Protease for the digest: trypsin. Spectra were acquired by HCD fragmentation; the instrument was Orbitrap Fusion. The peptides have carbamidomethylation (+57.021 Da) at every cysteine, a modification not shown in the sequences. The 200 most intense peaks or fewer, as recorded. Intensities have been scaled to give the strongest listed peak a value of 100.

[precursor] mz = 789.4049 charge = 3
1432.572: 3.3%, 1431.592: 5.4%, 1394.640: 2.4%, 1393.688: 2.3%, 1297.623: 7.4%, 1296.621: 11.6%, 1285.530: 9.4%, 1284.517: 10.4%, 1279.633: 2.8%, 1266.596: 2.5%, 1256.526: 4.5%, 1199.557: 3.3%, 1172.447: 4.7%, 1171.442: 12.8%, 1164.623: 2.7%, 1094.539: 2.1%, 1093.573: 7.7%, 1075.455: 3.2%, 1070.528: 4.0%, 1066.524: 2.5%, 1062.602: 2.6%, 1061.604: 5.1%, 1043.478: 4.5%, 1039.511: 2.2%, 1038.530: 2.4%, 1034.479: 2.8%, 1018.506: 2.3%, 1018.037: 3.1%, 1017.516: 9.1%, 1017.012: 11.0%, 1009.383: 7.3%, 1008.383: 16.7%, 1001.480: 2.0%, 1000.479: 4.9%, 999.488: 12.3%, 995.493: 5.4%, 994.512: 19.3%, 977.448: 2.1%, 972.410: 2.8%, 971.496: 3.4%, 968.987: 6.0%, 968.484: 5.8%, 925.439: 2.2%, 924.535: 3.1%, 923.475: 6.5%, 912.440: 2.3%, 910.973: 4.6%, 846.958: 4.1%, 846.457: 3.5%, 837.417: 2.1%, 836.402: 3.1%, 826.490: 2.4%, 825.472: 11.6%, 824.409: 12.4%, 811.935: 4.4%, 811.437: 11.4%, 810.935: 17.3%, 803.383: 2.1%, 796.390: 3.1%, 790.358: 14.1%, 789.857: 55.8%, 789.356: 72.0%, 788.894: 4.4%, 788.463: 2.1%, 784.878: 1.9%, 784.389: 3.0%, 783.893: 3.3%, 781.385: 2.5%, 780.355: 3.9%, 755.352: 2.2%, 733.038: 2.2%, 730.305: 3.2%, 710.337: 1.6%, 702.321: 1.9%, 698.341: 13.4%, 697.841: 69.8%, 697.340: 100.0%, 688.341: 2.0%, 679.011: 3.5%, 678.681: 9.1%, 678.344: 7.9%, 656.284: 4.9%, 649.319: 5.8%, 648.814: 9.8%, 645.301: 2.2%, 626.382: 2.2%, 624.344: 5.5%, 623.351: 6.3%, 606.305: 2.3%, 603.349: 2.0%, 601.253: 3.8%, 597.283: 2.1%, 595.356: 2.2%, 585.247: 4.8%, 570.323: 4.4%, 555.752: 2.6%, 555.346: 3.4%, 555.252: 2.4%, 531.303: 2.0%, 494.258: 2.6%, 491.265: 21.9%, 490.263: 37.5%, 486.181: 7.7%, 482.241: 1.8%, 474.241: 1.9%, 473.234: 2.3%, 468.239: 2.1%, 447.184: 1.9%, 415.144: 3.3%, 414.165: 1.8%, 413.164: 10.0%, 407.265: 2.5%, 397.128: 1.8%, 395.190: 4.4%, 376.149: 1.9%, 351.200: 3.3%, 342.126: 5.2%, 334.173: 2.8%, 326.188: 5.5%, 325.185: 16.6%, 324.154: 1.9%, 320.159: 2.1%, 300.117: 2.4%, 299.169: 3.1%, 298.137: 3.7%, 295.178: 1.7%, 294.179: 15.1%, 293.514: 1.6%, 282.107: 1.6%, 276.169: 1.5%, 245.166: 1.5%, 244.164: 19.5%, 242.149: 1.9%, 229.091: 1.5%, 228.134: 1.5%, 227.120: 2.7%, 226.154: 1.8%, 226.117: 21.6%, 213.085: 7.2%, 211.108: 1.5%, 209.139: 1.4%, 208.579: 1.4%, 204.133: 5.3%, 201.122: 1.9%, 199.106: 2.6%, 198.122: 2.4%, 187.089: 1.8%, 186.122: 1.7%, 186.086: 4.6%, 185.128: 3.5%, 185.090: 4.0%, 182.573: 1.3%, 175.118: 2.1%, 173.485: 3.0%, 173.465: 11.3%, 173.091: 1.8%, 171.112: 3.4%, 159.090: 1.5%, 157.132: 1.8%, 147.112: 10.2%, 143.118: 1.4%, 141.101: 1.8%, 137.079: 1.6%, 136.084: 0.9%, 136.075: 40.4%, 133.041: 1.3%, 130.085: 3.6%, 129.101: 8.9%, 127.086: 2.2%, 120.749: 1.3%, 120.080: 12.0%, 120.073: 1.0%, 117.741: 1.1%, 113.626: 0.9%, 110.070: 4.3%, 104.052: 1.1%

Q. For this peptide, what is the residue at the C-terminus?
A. K (lysine).

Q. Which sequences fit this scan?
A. LGYPDEAPYDAIHVGAAAPTLPK (prob. 99%)

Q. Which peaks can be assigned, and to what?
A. imm. H at 110.070 | y1-18 at 129.101 | y1-17 at 130.085 | imm. Y at 136.075 | imm. Y 13C at 137.079 | a2 at 143.118 | y1 at 147.112 | b2 at 171.112 | y2-18 at 226.154 | int VGA at 228.134 | y2 at 244.164 | y2 13C at 245.166 | int EAP at 298.137 | int VGAA at 299.169 | b3 at 334.173 | int PDE at 342.126 | int YPD at 376.149 | int PDEA at 413.164 | int PDEA 13C at 414.165 | int APYD at 447.184 | y11^2+ at 531.303 | y5 at 555.346 | y6 at 626.382 | y20^3+ at 678.344 | y20^3+ 13C at 678.681 | y20^3+ 13C2 at 679.011 | y16^2+ at 810.935 | y16^2+ 13C at 811.437 | y16^2+ 13C2 at 811.935 | y9 at 825.472 | y17^2+ at 846.457 | y17^2+ 13C at 846.958 | y18^2+ at 910.973 | y19^2+ at 968.484 | y19^2+ 13C at 968.987 | y20^2+ at 1017.012 | y20^2+ 13C at 1017.516 | y11 at 1061.604 | y11 13C at 1062.602